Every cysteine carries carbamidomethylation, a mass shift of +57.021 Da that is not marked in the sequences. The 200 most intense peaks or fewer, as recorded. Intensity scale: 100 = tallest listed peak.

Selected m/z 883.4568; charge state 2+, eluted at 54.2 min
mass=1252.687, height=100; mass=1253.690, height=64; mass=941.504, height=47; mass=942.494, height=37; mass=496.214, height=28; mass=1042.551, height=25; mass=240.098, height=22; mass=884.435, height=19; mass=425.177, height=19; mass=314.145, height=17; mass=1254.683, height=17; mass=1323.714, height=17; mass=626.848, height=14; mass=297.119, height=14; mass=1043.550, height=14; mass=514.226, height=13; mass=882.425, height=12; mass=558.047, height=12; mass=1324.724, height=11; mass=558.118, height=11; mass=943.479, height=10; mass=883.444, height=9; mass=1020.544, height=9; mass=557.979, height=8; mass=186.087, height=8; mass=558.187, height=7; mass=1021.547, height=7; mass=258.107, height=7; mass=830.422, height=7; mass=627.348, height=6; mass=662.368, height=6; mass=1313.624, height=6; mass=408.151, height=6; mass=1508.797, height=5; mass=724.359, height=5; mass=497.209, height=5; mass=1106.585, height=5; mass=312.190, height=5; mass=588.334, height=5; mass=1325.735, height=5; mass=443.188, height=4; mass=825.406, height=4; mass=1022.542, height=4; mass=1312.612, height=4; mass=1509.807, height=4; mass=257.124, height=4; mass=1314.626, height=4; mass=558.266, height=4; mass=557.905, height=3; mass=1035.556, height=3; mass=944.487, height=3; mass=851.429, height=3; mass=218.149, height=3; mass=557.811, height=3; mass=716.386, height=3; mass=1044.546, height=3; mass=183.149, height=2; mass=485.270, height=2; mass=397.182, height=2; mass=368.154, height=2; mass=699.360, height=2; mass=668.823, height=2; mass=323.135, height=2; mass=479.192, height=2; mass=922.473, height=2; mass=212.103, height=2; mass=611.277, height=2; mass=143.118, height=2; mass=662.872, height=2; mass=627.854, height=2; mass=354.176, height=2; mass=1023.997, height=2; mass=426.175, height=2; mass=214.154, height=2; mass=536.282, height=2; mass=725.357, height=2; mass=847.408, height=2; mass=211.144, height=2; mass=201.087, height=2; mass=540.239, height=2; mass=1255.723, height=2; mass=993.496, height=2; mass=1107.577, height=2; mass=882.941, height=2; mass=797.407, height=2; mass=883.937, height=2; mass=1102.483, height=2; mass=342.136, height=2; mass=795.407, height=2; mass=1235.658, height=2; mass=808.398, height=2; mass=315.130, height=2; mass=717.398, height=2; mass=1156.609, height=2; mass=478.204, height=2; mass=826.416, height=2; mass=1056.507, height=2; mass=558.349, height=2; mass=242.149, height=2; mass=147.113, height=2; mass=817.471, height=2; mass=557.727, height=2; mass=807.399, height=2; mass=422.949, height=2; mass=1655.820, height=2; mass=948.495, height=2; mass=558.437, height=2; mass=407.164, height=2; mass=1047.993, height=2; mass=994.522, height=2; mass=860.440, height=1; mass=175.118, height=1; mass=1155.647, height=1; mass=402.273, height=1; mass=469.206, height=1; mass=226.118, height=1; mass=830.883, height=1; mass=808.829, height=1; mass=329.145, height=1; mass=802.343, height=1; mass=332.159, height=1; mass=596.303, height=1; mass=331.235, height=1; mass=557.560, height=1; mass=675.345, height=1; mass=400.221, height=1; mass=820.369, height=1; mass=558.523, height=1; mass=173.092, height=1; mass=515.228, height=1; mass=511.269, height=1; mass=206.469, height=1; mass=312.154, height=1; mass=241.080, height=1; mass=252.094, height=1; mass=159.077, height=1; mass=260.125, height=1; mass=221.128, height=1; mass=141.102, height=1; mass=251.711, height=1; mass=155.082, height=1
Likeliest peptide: EQGQAPITPQQGQ[Deamidated]ALAK (confidence 0.99)
Mods: deamidation on Q13
Molecular formula: C75H124N22O27
Monoisotopic mass: 1764.9006 Da
Bonds covered: 14 of 16
Protein's organism: Homo sapiens
Stretches of unproven order: E1-Q2, G12-Q13
Peak labels:
- y1, 147.113
- int(Q[Deamidated]A-CO), 173.092
- int(PI-CO), 183.149
- int(QG), 186.087
- int(Q[Deamidated]A), 201.087
- int(PI), 211.144
- y2, 218.149
- int(PQ), 226.118
- b2-H2O, 240.098
- b2-NH3, 241.080
- int(QQ), 257.124
- b2, 258.107
- b3-H2O, 297.119
- int(PIT), 312.190
- int(QGQ), 314.145
- b3, 315.130
- y3, 331.235
- int(PQQ), 354.176
- y4, 402.273
- b4-H2O, 425.177
- b4, 443.188
- b5-H2O, 496.214
- b5, 514.226
- b5+i, 515.228
- int(PQQGQ[Deamidated]), 540.239
- y6, 588.334
- b6, 611.277
- y12^2, 626.848
- y12^2+i, 627.348
- y12^2+2i, 627.854
- y13^2, 662.368
- y13^2+i, 662.872
- y7-NH3, 699.360
- y7, 716.386
- b7, 724.359
- b7+i, 725.357
- b8-H2O, 807.399
- b8, 825.406
- b8+i, 826.416
- b9, 922.473
- y9, 941.504
- y10, 1042.551
- y10+i, 1043.550
- y10+2i, 1044.546
- y11, 1155.647
- y12-NH3, 1235.658
- y12, 1252.687
- y12+i, 1253.690
- y12+2i, 1254.683
- y13, 1323.714
- y13+i, 1324.724
- y13+2i, 1325.735
- y15, 1508.797
- y15+i, 1509.807

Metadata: The sample was prepared from Homo sapiens. Proteolysis was carried out with trypsin. Precursor fragmentation: HCD.